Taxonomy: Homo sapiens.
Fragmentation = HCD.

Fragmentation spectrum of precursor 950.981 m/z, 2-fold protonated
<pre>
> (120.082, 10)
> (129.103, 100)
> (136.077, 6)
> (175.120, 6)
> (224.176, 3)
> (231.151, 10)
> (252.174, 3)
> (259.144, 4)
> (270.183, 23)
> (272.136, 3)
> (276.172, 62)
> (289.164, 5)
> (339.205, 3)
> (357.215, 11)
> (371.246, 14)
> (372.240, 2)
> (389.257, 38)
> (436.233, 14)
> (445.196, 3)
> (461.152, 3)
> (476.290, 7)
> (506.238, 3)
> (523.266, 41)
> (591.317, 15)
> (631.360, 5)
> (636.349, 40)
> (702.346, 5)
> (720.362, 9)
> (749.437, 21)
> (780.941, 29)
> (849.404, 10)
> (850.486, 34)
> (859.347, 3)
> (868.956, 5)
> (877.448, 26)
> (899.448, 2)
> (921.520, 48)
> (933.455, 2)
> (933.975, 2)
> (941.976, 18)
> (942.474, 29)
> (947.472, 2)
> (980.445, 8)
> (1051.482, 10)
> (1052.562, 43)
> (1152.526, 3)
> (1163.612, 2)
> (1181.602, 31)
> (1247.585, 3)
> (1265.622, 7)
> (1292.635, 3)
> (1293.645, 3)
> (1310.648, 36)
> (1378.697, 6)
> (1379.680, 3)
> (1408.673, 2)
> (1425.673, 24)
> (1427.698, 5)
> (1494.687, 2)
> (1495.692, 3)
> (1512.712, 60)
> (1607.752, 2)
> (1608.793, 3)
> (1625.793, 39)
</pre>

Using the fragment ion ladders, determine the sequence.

With m/z 950.981 and charge 2+, the precursor has a neutral mass of 1899.947 Da.

The y ions, taken from the C-terminus, build up from water plus a proton (19.018):
y1 175.120: +156.102 = R
y2 289.164: +114.044 = N
y3 436.233: +147.069 = F
y4 523.266: +87.033 = S
y5 636.349: +113.083 = L/I
y6 749.437: +113.088 = L/I
y7 850.486: +101.049 = T
y8 921.520: +71.034 = A
y9 1052.562: +131.042 = M
y10 1181.602: +129.040 = E
y11 1310.648: +129.046 = E
y12 1425.673: +115.025 = D
y13 1512.712: +87.039 = S
y14 1625.793: +113.081 = L/I
From the end of the y ladder to the whole peptide (MH+): 275.16 = tentatively F + K, order unknown

b fragments, read from the N-terminus, starting with one proton (1.007):
b2 276.172: +275.165 = tentatively F + K, order unknown
b3 389.257: +113.085 = L/I
b4 476.290: +87.033 = S
b5 591.317: +115.027 = D
b6 720.362: +129.045 = E
b7 849.404: +129.042 = E
b8 980.445: +131.041 = M
b9 1051.482: +71.037 = A
b10 1152.526: +101.044 = T
b11 1265.622: +113.096 = L/I
b12 1378.697: +113.075 = L/I

Together the steps give (275.165 Da)LSDEEMATLLSFNR, with each open stretch written as its mass. Leu and Ile weigh the same, so both are written L.

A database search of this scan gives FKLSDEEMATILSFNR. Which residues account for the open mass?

Gap 275.165 -> FK (275.163)
Whole peptide: calculated 1899.940 Da, measured 1899.947.

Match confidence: 0.99
Fragment assignments: [(120.082, "Imm-F"), (175.120, "y1"), (259.144, "b2-NH3"), (272.136, "y2-NH3"), (276.172, "b2"), (289.164, "y2"), (371.246, "b3-H2O"), (389.257, "b3"), (436.233, "y3"), (445.196, "internal LSDE"), (461.152, "internal SDEE"), (476.290, "b4"), (506.238, "y4-NH3"), (523.266, "y4"), (591.317, "b5"), (636.349, "y5"), (702.346, "b6-H2O"), (720.362, "b6"), (749.437, "y6"), (849.404, "b7"), (850.486, "y7"), (877.448, "y15++"), (921.520, "y8"), (941.976, "p-H2O++"), (942.474, "p-NH3++"), (980.445, "b8"), (1051.482, "b9"), (1052.562, "y9"), (1152.526, "b10"), (1181.602, "y10"), (1265.622, "b11"), (1292.635, "y11-H2O"), (1293.645, "y11-H2O M+1"), (1310.648, "y11"), (1378.697, "b12"), (1425.673, "y12"), (1494.687, "y13-H2O"), (1495.692, "y13-NH3"), (1512.712, "y13"), (1625.793, "y14")]